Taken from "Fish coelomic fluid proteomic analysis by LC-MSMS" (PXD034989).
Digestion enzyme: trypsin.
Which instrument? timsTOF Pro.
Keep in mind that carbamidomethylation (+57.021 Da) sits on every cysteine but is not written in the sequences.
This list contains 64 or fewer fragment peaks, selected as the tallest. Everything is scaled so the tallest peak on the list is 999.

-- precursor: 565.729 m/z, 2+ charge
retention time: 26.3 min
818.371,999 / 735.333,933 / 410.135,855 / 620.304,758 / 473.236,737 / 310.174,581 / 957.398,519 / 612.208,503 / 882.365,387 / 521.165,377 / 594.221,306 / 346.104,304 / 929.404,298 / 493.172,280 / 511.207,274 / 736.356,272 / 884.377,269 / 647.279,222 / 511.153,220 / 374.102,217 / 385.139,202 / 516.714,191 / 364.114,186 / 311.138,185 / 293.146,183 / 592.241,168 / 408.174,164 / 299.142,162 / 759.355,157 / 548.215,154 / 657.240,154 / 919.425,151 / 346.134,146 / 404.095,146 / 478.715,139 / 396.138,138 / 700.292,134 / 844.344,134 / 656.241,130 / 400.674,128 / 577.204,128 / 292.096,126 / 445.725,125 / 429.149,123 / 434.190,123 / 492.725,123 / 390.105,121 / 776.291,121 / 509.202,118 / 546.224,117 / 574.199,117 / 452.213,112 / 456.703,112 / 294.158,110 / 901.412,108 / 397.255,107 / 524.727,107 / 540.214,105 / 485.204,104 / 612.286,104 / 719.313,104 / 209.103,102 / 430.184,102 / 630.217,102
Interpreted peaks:
310.17: y2
473.24: y3
620.30: y4
735.33: y5
882.37: y6
511.15: b4
293.15: y2-NH3
818.37: y6-CH4SO
594.22: b5-CH4SO
346.10: int TM[Oxidation]D-H2O
364.11: int TM[Oxidation]D
410.14: int M[Oxidation]DF
Sequences that fit:
  M[Oxidation]TM[Oxidation]DFYYK - very high, 99%
PTMs: oxidation on M1 and oxidation on M3; Formula: C51H71N9O16S2; Monoisotopic mass: 1129.4460 Da; Share of listed intensity explained: 42%; Backbone bonds with an ion: 5 of 7; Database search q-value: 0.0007; Source protein: Complement C3 (LOC113049641, A0A6P6K6U1); Measured neutral mass: 1129.443 Da